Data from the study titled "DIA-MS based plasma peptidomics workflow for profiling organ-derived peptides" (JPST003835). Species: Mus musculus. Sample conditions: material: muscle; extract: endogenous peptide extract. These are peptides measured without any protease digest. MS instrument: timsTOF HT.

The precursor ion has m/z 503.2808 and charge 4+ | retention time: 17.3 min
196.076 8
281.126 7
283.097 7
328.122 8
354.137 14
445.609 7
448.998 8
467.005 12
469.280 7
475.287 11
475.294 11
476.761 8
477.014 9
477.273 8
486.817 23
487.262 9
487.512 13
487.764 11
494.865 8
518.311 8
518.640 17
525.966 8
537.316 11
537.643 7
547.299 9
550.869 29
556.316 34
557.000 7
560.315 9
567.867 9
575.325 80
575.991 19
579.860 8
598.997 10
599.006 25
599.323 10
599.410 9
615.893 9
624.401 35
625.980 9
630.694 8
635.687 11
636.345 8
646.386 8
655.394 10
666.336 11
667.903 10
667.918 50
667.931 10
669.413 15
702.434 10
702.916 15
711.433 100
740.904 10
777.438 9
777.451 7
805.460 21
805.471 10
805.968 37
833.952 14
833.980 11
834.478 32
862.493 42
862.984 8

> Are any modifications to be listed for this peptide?
Nope.

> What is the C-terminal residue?
Leucine or isoleucine [L/I].

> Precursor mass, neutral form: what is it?
With 1.00728 as the proton mass, (m/z − 1.00728) × 4 = 2009.094 Da.

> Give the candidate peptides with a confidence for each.
SQAGGGMSSFKTRVKSRIL
Match confidence: 99%

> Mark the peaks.
445.609: y11+++
486.817: y8++
518.311: y13+++
537.316: y14+++
550.869: y9++
556.316: y15+++
575.325: y16+++
599.006: y17+++
615.893: y10-NH3++
624.401: y10++
667.918: y11++
702.434: y12-H2O++
702.916: y12-NH3++
711.433: y12++
805.460: y14++
805.968: y14++ 13C
833.980: y15++
862.493: y16++

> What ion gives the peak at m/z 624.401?
m/z 624.401, ion y10++, the last 10 residues (FKTRVKSRIL), charge 2+.

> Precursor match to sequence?
The deviation from the calculated m/z of 503.2783 is +5.0 ppm.